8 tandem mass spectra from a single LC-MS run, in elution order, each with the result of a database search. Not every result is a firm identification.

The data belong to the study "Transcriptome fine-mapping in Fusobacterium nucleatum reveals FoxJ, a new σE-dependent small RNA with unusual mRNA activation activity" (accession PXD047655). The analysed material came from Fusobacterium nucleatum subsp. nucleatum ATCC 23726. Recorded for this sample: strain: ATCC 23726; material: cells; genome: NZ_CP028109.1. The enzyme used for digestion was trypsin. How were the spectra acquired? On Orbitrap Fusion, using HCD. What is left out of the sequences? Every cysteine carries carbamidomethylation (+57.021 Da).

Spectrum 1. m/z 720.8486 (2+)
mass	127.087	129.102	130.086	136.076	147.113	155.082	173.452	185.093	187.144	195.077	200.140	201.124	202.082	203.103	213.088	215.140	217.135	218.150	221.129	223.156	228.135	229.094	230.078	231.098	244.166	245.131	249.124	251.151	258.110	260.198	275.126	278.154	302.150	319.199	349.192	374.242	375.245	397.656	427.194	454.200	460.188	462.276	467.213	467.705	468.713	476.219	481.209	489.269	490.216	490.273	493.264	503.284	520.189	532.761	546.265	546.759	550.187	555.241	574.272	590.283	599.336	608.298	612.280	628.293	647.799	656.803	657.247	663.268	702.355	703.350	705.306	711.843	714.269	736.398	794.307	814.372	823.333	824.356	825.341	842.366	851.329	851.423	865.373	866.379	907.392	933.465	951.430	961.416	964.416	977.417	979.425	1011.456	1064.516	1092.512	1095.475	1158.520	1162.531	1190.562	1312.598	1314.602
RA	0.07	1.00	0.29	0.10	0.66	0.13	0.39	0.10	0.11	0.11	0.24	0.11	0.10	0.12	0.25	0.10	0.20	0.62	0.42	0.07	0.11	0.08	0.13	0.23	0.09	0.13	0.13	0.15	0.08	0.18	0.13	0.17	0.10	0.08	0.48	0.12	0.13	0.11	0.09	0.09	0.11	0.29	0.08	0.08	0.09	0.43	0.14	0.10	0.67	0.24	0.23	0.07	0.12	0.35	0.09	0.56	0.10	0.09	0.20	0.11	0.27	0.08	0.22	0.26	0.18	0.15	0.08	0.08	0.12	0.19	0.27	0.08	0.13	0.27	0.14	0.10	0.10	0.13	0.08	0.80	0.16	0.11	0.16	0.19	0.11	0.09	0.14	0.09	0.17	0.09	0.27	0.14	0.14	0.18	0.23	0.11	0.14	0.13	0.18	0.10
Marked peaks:
147.113	y1
218.150	y2
349.192	y3
462.276	y4
599.336	y5
736.398	y6
851.423	y7
1011.456	y8
1158.520	y9
628.293	y10++
1312.598	y11
656.803	y11++
590.283	b5
705.306	b6
842.366	b7
979.425	b8
490.216	b8++
1092.512	b9
546.759	b9++
612.280	b10++
647.799	b11++
129.102	y1-H2O
130.086	y1-NH3
200.140	y2-H2O
201.124	y2-NH3
824.356	b7-H2O
825.341	b7-NH3
961.416	b8-H2O
481.209	b8-H2O++
814.372	a7
951.430	a8
1064.516	a9
711.843	p-H2O++
127.087	int(GP-CO)
155.082	int(GP)
217.135	int(PF-CO)
223.156	int(HL-CO)
245.131	int(PF)
251.151	int(HL)
275.126	int(HH)
302.150	int(GPF)
520.189	int(PFCD)
550.187	int(CDHH)
657.247	int(PFCDH)
794.307	int(PFCDHH)
Possible sequences:
  KGPFCDHHLMAK (confidence 99%)

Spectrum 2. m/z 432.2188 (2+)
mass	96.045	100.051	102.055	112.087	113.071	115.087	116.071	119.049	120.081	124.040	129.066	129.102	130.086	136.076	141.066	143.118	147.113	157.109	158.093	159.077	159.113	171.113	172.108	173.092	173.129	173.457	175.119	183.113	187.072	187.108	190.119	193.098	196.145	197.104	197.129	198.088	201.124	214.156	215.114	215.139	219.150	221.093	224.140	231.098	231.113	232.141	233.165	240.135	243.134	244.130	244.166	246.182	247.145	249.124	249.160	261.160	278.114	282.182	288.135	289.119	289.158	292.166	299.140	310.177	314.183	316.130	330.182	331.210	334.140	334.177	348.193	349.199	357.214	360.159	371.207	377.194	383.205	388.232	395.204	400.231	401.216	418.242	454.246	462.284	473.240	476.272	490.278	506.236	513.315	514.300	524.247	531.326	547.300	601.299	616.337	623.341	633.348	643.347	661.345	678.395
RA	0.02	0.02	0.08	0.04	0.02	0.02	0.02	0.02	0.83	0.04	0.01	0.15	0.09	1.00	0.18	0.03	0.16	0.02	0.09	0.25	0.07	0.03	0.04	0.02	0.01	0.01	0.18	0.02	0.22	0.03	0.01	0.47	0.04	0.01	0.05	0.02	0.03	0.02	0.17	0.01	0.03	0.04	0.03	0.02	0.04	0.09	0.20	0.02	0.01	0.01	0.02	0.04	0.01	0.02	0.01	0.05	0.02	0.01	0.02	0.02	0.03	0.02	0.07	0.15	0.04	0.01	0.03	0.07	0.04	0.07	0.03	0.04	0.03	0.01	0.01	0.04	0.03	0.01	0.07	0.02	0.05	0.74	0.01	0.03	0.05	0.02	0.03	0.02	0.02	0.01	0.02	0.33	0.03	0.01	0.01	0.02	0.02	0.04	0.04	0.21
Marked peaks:
147.113	y1
310.177	y2
473.240	y3
643.347	y5
221.093	b2
278.114	b3
129.102	y1-H2O
130.086	y1-NH3
292.166	y2-H2O
193.098	a2
334.177	int(YGL)
136.076	immonium Y
Possible sequences:
  GYGLYYK (confidence 45%)
  GYGIYYK (confidence 45%)

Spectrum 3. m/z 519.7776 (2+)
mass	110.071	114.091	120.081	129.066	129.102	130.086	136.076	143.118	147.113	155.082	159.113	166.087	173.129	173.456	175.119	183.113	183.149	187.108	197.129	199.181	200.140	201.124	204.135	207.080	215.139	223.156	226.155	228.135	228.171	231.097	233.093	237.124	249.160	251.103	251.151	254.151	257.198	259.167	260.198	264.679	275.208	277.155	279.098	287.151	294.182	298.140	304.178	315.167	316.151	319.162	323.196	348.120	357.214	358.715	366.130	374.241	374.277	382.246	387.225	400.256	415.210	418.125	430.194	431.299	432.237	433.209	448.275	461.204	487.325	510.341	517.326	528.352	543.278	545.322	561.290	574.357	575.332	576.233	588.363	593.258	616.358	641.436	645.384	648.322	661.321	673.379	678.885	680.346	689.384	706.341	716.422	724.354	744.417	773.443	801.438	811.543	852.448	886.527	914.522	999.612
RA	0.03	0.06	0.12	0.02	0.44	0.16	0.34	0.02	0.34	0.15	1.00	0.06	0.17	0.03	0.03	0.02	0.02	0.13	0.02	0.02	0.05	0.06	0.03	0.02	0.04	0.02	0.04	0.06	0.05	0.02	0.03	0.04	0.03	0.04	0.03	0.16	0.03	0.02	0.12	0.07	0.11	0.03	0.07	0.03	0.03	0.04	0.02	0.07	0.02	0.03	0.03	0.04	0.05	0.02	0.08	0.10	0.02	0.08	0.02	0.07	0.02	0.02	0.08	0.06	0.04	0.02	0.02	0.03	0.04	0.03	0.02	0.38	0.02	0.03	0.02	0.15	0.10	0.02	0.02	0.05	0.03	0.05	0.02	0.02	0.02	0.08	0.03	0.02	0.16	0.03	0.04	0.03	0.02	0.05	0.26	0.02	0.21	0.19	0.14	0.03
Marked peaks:
147.113	y1
260.198	y2
374.241	y3
487.325	y4
574.357	y5
689.384	y6
852.448	y7
187.108	b2
129.102	y1-H2O
130.086	y1-NH3
357.214	y3-NH3
159.113	a2
298.140	int(DSL-H2O)
315.167	int(SLN)
316.151	int(DSL)
348.120	int(YDS-H2O)
366.130	int(YDS)
430.194	int(DSLN)
136.076	immonium Y
Possible sequences:
  SVYDSLNIK (confidence 99%)
Probably mixed in: FRQLAGAGLIPGVKK, charge 3, m/z 518.99; its peaks: y2 275.208, b2 304.178, y3 374.277, y4 431.299, b3 432.237, y5 528.352, b4 545.322, b5 616.358, y6 641.436, b6 673.379, b7 744.417, b8 801.438, y8 811.543, b9 914.522

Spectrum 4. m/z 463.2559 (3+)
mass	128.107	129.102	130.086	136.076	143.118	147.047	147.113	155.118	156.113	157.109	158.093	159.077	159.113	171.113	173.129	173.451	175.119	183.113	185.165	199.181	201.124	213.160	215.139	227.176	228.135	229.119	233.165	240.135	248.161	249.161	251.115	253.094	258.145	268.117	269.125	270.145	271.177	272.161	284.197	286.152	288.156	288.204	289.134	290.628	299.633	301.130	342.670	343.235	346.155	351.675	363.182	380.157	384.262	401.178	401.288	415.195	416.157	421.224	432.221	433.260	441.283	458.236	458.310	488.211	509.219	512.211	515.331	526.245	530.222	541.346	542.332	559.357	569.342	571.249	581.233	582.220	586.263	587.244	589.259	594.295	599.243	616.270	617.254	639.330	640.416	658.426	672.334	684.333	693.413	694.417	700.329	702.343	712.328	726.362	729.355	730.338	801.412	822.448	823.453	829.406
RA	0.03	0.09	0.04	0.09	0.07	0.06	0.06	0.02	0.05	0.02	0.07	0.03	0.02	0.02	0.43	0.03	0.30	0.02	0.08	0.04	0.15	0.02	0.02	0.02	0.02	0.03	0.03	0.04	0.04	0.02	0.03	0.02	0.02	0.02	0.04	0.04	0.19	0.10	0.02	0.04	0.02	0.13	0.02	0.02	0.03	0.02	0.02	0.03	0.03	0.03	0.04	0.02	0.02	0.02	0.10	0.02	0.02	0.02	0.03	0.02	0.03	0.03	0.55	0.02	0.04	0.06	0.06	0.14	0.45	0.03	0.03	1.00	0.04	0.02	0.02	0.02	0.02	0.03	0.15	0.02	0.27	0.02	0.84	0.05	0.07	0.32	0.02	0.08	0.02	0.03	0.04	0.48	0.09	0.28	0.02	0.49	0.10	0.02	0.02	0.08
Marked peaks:
175.119	y1
288.204	y2
401.288	y3
458.310	y4
559.357	y5
658.426	y6
286.152	b2
415.195	b3
530.222	b4
617.254	b5
730.338	b6
829.406	b7
157.109	y1-H2O
158.093	y1-NH3
271.177	y2-NH3
384.262	y3-NH3
441.283	y4-NH3
541.346	y5-H2O
542.332	y5-NH3
640.416	y6-H2O
269.125	b2-NH3
512.211	b4-H2O
599.243	b5-H2O
712.328	b6-H2O
589.259	a5
702.343	a6
801.412	a7
143.118	int(GI-CO)
159.077	int(TG)
171.113	int(GI)
173.129	int(SI-CO)
183.113	int(SI-H2O)
185.165	int(IV-CO)
199.181	int(II-CO)
201.124	int(SI)
213.160	int(IV)
227.176	int(II)
240.135	int(VTG-H2O)
258.145	int(VTG)
272.161	int(TGI)
284.197	int(GII)
401.178	int(RED)
488.211	int(REDS)
Possible sequences:
  EREDSIVTGIIR (confidence 99%)

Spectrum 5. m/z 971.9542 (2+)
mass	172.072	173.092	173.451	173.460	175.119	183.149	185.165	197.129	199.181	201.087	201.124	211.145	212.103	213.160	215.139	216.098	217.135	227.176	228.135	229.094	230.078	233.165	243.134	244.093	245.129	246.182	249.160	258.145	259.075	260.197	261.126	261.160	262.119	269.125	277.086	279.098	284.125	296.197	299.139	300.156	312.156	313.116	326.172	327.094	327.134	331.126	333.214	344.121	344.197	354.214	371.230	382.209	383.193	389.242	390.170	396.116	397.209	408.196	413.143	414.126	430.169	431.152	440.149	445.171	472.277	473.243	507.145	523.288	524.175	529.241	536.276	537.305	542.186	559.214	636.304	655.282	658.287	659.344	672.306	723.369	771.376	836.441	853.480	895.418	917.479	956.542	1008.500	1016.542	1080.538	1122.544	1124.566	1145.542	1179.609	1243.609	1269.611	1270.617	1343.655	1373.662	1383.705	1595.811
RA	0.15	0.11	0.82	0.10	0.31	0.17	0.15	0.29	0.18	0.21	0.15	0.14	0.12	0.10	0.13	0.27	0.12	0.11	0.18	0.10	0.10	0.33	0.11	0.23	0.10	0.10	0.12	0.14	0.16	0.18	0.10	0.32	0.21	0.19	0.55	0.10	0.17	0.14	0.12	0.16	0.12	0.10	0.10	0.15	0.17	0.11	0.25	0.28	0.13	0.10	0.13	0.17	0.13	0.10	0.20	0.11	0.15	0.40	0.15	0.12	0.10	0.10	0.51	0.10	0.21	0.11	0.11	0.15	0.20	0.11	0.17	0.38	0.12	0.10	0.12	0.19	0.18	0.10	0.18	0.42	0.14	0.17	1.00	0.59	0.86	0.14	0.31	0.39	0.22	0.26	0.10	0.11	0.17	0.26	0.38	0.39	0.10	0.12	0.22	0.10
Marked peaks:
260.197	y2
389.242	y3
536.276	y4
917.479	y8
1080.538	y9
1243.609	y10
261.160	b2
408.196	b3
371.230	y3-H2O
472.277	y4-CH4SO
853.480	y8-CH4SO
1016.542	y9-CH4SO
1179.609	y10-CH4SO
344.197	b3-CH4SO
473.243	b4-CH4SO
636.304	b5-CH4SO
233.165	a2
Possible sequences:
  FLM(+15.99)EYYYPGNIM(+15.99)ELK (confidence 90%)

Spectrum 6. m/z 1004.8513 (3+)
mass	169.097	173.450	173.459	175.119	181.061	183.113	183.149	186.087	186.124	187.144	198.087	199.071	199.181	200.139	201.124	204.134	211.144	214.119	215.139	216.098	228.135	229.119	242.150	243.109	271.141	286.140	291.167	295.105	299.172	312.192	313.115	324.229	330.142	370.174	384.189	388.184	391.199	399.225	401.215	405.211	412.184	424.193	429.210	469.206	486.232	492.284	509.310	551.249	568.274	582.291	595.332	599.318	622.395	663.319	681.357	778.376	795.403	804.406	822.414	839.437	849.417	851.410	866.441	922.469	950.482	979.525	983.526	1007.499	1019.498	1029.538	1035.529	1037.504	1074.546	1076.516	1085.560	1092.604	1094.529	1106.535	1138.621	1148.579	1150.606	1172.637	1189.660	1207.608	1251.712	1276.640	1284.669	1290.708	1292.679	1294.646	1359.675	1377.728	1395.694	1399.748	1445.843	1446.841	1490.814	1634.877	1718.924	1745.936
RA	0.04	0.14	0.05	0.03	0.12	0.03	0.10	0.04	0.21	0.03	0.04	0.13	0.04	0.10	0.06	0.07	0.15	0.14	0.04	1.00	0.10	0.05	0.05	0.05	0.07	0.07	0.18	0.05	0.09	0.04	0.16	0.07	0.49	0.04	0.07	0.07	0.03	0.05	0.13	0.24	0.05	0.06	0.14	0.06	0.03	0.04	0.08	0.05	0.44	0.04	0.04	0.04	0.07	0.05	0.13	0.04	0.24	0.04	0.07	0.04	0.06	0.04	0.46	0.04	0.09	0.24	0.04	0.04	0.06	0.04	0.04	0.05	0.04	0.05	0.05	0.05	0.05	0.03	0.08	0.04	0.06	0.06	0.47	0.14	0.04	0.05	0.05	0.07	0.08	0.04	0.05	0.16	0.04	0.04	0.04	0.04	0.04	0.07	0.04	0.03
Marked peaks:
204.134	y2
291.167	y3
405.211	y4
568.274	y5
681.357	y6
795.403	y7
866.441	y8
979.525	y9
1092.604	y10
1189.660	y11
595.332	y11++
1290.708	y12
1377.728	y13
1490.814	y14
1634.877	y16
1029.538	y20++
1292.679	y25++
216.098	b2
330.142	b3
429.210	b4
486.232	b5
599.318	b6
186.124	y2-H2O
388.184	y4-NH3
551.249	y5-NH3
778.376	y7-NH3
849.417	y8-NH3
1172.637	y11-NH3
198.087	b2-H2O
199.071	b2-NH3
313.115	b3-NH3
412.184	b4-NH3
469.206	b5-NH3
582.291	b6-NH3
401.215	a4
183.113	int(SI-H2O)
183.149	int(PL-CO)
186.087	int(QG)
200.139	int(NI-CO)
201.124	int(SI)
211.144	int(PL)
214.119	int(NV)
228.135	int(NI)
229.119	int(ID)
242.150	int(LQ)
243.109	int(QN)
271.141	int(NVG)
286.140	int(GID)
299.172	int(LQG)
312.192	int(TPL)
324.229	int(PLI)
391.199	int(NIY)
399.225	int(GIDL)
424.193	int(QGTH)
509.310	int(PLIAN)
622.395	int(PLIANI)
Possible sequences:
  SQNVGIDLQGTHQGSISTPLIANIYNSGK (confidence 99%)

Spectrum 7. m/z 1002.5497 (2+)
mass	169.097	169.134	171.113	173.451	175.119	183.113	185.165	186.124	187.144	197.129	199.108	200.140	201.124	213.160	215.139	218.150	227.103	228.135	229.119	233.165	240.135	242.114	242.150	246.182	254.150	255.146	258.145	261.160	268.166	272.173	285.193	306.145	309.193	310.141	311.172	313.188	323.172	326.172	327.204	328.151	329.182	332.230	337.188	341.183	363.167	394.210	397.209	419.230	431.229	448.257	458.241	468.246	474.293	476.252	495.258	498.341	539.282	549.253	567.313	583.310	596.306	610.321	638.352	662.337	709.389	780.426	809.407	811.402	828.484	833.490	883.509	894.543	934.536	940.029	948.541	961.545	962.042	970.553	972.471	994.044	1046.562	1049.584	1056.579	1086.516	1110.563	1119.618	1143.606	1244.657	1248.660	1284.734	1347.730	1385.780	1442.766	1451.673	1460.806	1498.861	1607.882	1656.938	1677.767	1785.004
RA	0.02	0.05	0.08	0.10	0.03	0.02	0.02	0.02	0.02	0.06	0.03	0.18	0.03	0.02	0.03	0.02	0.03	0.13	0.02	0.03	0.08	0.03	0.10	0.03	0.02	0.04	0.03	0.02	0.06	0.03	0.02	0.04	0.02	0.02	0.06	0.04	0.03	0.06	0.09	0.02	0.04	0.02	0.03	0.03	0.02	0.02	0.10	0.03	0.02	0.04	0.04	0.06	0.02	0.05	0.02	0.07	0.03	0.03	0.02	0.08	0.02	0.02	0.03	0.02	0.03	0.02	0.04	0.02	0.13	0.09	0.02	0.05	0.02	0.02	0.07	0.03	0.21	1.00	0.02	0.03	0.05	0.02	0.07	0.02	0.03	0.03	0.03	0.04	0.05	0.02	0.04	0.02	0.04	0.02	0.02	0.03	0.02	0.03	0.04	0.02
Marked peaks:
175.119	y1
272.173	y2
498.341	y4
894.543	y8
1284.734	y11
1385.780	y12
1498.861	y13
1110.563	b9
255.146	y2-NH3
1046.562	b9-CH4SO
1442.766	b13-CH4SO
970.553	p-CH4SO++
994.044	p-NH3++
Possible sequences:
  RTM(+15.99)TLTNLYPGIEILPR (confidence 90%)

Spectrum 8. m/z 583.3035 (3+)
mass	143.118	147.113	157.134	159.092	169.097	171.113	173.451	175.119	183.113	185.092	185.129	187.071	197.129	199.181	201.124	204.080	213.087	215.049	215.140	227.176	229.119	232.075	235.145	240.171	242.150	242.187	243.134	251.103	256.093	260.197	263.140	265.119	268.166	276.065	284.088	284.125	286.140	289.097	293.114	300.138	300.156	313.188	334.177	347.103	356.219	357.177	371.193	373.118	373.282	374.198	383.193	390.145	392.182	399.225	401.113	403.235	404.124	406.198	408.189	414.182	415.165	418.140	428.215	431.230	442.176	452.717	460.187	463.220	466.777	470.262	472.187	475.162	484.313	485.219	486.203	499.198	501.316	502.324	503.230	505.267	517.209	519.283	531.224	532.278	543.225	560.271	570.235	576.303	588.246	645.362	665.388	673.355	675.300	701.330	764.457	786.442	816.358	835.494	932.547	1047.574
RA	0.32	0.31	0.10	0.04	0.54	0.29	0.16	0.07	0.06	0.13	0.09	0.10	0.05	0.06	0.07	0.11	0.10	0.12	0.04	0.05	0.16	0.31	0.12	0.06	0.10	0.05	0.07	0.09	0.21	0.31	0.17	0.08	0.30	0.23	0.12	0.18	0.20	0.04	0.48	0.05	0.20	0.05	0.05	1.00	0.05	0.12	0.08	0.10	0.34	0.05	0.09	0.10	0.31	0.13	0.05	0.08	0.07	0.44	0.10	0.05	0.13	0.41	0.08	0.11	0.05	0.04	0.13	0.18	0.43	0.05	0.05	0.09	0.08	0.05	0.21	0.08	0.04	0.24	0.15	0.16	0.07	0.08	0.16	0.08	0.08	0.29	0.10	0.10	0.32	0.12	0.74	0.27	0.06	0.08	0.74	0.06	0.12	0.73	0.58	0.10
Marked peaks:
147.113	y1
260.197	y2
373.282	y3
502.324	y4
665.388	y5
764.457	y6
835.494	y7
932.547	y8
466.777	y8++
1047.574	y9
232.075	b2
347.103	b3
418.140	b4
531.224	b5
588.246	b6
701.330	b7
816.358	b8
242.187	y2-H2O
484.313	y4-H2O
570.235	b6-H2O
204.080	a2
390.145	a4
503.230	a5
143.118	int(LG-CO)
157.134	int(AL-CO)
169.097	int(PA)
171.113	int(LG)
185.092	int(DP-CO)
185.129	int(AL)
187.071	int(DA)
199.181	int(LL-CO)
201.124	int(LD-CO)
213.087	int(DP)
215.140	int(EL-CO)
227.176	int(LL)
229.119	int(LD)
235.145	int(VY-CO)
242.150	int(ALG)
243.134	int(EL)
263.140	int(VY)
265.119	int(YE-CO)
268.166	int(PAV)
276.065	int(CD)
284.125	int(DPA)
286.140	int(GLD)
293.114	int(YE)
300.156	int(DAL)
334.177	int(AVY)
356.219	int(ELL)
357.177	int(DALG)
383.193	int(GLDP)
392.182	int(VYE)
399.225	int(LGLD)
406.198	int(YEL)
431.230	int(PAVY)
460.187	int(CDAL)
463.220	int(AVYE)
505.267	int(VYEL)
519.283	int(YELL)
560.271	int(PAVYE)
673.355	int(PAVYEL)
Possible sequences:
  ACDALGLDPAVYELLK (confidence 99%)